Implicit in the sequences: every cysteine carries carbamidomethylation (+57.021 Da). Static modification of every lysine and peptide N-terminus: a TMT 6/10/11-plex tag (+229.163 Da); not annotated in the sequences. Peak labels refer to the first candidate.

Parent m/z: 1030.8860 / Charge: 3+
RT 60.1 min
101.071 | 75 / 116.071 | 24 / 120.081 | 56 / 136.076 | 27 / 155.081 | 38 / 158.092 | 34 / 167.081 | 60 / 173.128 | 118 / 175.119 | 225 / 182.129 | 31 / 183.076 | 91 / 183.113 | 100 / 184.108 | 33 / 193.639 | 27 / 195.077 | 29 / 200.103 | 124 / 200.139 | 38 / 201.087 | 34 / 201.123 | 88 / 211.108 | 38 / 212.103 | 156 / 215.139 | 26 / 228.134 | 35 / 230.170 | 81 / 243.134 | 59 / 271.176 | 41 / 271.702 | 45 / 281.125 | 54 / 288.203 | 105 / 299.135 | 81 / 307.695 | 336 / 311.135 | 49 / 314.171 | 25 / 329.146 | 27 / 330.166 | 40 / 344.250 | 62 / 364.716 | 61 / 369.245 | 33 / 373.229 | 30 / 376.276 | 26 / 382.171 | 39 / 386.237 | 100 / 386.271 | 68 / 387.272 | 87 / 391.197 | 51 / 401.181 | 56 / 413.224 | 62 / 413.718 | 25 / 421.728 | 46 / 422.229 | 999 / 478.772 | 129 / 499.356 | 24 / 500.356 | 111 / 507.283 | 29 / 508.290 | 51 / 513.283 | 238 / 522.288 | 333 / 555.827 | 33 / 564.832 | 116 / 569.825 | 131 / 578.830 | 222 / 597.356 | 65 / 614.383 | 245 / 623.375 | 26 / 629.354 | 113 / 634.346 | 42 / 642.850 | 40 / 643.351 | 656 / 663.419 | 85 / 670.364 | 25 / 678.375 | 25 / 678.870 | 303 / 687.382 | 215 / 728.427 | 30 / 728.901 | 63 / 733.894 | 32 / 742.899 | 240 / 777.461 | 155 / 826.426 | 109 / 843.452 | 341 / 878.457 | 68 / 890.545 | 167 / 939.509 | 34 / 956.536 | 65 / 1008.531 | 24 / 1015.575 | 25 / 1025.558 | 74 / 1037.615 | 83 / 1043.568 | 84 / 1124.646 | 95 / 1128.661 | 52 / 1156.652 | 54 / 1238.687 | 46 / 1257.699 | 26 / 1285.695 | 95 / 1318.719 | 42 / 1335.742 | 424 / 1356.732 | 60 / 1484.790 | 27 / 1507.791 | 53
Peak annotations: imm. Q 101.071, imm. F 120.081, imm. Y 136.076, y1-NH3 158.092, int IS-CO 173.128, y1 175.119, int EA-H2O 183.076, int IS-H2O 183.113, int PN-CO 184.108, b1(2+) 193.639, int AQ 200.103, int QV-CO 200.139, int EA 201.087, int IS 201.123, int PN 212.103, int LE-CO 215.139, int QV 228.134, cleaved tag 230.170, int LE 243.134, y2-NH3 271.176, int PNS-H2O 281.125, y2 288.203, int PNS 299.135, b3(2+) 307.695, int EAQ-H2O 311.135, int LEA 314.171, int EAQ 329.146, int SLE 330.166, b4(2+) 364.716, b1 386.271, y3 387.272, int LNY 391.197, b5-H2O(2+) 413.224, b5-NH3(2+) 413.718, b5(2+) 422.229, b6(2+) 478.772, b2 499.356, y4 500.356, b7-H2O(2+) 513.283, b7(2+) 522.288, b8-H2O(2+) 569.825, b8(2+) 578.830, b3-NH3 597.356, b3 614.383, b9-H2O(2+) 634.346, b9(2+) 643.351, y5 663.419, b10(2+) 678.870, b4 728.427, b11-H2O(2+) 733.894, b11(2+) 742.899, y6 777.461, b5-NH3 826.426, b5 843.452, b14(2+) 878.457, y7 890.545, b6-NH3 939.509, b6 956.536, a7 1015.575, b7-H2O 1025.558, y8 1037.615, b7 1043.568, y9 1124.646, a8 1128.661, b8 1156.652, y10 1238.687, a9 1257.699, b9 1285.695, y11-NH3 1318.719, y11 1335.742, b10 1356.732, b11 1484.790, y13 1507.791
Proposed peptide: RLDNDISLEAQVGDPNSFLNYLVLR
Conf.: 0.99
Modifications: only the fixed ones; Error: +0.4 ppm; Explained intensity: 86%; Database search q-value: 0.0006; From protein: [Pyruvate dehydrogenase [acetyl-transferring]]-phosphatase 1, mitochondrial (Pdp1, Q3UV70); Protein positions: 242-266; Protein's organism: Mus musculus; Observed mass: 3089.636 Da; Order not fixed by the main ion series: G13-D14

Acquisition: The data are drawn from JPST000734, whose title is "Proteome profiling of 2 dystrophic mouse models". Species sampled: Mus musculus. Experimental condition: strain: C57BL/6 background; material: tibialis anterior muscle; health: mixed: healthy and Duchenne muscular dystrophy models; time: 16 weeks of age; multiplexed genotypes: wild type, mdx, mdx52 (3 mice each); fraction: IEF fraction 22. Digestion: trypsin. Acquisition details: instrument Q Exactive, fragmentation HCD.